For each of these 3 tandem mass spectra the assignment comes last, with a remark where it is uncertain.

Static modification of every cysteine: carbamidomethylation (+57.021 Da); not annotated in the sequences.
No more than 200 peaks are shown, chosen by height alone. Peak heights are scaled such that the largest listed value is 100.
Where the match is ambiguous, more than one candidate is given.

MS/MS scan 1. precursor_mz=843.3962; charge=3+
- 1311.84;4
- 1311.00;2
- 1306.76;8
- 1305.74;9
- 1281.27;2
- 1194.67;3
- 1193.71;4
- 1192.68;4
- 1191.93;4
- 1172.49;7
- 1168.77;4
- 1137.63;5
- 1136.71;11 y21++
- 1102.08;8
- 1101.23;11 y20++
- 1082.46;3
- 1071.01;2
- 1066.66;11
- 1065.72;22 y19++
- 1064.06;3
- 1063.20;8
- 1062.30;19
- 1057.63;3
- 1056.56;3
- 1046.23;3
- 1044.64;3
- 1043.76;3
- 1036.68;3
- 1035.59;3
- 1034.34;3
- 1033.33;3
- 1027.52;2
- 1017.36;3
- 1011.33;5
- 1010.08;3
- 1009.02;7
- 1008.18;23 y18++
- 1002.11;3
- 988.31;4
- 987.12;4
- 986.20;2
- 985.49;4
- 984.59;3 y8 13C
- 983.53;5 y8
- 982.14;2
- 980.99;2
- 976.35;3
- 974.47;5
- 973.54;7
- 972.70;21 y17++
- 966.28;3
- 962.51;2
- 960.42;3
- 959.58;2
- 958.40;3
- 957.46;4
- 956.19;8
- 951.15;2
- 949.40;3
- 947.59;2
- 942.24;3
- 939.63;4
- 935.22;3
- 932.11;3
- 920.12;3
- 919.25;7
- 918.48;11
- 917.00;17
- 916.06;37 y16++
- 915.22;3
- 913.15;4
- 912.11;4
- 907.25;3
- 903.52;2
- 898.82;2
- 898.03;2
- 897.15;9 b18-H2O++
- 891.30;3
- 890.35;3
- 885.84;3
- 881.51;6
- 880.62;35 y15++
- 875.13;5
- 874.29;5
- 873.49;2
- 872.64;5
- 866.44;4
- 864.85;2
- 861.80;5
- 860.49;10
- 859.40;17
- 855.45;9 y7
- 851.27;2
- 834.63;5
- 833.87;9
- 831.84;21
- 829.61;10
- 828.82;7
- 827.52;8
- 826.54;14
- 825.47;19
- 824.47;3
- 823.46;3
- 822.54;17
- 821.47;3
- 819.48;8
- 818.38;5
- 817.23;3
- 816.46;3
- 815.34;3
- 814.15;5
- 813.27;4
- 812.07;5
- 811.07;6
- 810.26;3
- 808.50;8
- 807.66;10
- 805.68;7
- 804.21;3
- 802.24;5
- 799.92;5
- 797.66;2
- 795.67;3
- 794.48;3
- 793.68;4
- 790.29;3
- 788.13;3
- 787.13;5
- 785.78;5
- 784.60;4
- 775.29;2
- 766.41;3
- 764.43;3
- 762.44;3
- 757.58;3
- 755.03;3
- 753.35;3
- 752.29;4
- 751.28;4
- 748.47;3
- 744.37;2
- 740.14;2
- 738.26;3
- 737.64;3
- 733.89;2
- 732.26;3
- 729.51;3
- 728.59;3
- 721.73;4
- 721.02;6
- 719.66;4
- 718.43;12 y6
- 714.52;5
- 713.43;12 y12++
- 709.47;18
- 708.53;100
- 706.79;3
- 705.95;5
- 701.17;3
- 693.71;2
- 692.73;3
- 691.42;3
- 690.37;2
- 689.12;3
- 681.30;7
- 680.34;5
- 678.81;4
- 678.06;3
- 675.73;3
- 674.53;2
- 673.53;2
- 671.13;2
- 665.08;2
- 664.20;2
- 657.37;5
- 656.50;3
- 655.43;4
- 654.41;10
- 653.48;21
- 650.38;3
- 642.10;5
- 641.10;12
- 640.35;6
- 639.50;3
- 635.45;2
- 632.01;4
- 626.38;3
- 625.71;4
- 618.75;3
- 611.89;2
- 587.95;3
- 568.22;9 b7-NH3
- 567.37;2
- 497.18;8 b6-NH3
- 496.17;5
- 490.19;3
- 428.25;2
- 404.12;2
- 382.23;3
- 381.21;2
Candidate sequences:
* QGAAADALASSCNQTVQHPAEFVR	99%
Cleavages seen: 11 of 23; Protein's organism: Chlamydomonas reinhardtii

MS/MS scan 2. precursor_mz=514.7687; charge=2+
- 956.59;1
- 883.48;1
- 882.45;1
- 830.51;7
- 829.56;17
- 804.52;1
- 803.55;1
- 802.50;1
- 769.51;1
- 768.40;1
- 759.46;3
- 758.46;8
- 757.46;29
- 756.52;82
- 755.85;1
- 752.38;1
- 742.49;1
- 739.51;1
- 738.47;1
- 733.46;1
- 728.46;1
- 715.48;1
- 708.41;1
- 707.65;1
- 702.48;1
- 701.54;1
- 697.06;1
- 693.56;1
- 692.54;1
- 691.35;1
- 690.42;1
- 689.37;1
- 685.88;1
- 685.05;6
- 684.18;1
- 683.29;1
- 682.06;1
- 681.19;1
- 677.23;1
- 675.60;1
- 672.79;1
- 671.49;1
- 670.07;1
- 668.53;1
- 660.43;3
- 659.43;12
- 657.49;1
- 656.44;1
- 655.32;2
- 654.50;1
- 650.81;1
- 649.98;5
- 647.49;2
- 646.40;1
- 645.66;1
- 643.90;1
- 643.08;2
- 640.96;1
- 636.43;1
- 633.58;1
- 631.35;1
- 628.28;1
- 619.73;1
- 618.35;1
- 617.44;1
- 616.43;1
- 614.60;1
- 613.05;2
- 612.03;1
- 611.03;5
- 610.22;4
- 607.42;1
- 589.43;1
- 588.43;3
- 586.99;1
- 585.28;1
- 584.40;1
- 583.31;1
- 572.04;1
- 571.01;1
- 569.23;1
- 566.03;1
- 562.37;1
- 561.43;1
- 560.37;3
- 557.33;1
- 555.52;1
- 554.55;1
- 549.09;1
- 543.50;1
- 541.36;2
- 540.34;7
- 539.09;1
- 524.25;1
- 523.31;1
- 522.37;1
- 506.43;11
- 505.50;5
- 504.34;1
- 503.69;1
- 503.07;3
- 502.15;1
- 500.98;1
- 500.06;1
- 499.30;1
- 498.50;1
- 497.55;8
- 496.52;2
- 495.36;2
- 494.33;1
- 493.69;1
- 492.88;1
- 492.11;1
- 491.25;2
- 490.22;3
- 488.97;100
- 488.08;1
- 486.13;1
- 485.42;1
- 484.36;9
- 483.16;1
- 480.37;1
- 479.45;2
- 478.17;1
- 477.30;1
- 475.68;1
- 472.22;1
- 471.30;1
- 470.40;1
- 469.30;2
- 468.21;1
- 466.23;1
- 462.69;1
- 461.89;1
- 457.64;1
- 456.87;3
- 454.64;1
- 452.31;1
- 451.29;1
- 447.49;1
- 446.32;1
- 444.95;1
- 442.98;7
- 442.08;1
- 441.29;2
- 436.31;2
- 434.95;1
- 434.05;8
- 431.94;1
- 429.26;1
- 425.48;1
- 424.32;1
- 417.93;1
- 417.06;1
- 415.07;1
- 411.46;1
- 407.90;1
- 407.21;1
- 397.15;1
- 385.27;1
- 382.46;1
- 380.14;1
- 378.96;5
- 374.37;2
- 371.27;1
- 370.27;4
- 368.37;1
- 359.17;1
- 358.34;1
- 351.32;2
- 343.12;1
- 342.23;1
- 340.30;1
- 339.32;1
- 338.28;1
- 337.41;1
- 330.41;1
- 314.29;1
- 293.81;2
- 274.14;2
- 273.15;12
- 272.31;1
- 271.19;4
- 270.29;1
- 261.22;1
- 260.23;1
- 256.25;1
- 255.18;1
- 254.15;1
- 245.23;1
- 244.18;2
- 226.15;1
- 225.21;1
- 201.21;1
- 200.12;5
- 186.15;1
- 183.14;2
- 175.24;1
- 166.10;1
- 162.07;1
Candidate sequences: no confident match

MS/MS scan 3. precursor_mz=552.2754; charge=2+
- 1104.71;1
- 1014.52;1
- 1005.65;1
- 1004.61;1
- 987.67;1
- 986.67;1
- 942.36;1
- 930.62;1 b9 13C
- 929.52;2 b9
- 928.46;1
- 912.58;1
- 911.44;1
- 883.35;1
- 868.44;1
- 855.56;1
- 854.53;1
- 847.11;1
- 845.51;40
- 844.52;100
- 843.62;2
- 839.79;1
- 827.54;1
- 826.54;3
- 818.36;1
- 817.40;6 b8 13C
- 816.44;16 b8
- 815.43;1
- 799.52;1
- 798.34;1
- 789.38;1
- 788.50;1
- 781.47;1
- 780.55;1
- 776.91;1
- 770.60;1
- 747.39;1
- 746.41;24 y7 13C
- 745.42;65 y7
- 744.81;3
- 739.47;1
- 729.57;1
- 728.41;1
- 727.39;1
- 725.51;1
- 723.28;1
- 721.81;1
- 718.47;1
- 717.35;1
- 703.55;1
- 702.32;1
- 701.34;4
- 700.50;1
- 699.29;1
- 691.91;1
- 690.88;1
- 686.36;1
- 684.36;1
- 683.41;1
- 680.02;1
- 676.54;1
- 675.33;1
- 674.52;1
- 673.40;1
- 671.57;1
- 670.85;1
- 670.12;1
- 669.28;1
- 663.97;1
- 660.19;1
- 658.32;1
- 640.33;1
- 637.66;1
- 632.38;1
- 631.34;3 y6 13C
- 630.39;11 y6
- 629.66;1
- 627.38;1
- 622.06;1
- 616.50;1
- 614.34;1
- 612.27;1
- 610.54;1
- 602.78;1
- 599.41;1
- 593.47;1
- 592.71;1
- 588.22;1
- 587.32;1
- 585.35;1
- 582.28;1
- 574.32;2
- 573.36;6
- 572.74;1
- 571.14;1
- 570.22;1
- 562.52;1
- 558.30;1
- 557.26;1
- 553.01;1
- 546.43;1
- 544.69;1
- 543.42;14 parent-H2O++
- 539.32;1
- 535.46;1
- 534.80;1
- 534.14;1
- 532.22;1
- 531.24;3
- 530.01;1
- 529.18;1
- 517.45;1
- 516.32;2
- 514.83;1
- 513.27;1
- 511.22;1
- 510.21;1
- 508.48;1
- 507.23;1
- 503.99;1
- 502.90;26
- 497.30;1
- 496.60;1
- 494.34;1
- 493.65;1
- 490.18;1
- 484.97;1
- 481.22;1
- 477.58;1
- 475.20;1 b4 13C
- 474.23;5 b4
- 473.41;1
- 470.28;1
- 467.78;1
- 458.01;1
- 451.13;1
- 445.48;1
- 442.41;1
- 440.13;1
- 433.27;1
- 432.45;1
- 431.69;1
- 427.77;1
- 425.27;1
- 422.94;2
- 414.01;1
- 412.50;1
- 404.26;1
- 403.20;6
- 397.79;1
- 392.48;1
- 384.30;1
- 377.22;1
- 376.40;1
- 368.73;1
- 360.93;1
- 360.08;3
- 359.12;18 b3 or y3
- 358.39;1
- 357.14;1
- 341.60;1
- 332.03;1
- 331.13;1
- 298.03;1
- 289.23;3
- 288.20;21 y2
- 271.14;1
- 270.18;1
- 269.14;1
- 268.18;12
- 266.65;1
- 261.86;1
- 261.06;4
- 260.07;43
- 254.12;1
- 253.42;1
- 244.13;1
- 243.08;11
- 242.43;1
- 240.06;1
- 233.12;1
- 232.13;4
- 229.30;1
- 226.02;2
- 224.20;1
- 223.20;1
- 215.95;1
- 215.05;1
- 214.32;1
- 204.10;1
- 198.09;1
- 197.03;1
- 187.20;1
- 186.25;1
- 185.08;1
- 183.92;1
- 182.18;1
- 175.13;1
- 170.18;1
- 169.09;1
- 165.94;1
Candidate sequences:
* (ac)-MGKDAEAALR	70%
* RDGAMGARGGR	15%
* none of these	15%
The evidence is split between these peptides.

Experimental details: This sample is of Chlamydomonas reinhardtii origin. Experimental condition: run type: fraction series; strain: UTEX 2337 (cell wall-less); material: whole cells; extract: nuclear extract (CelLytic PN kit); method: size exclusion fractionation (BioSep-SEC-s4000), Orbitrap Fusion; fraction: 34. For digestion, trypsin was used. Fragment masses are of low resolution, good to about 0.5 m/z.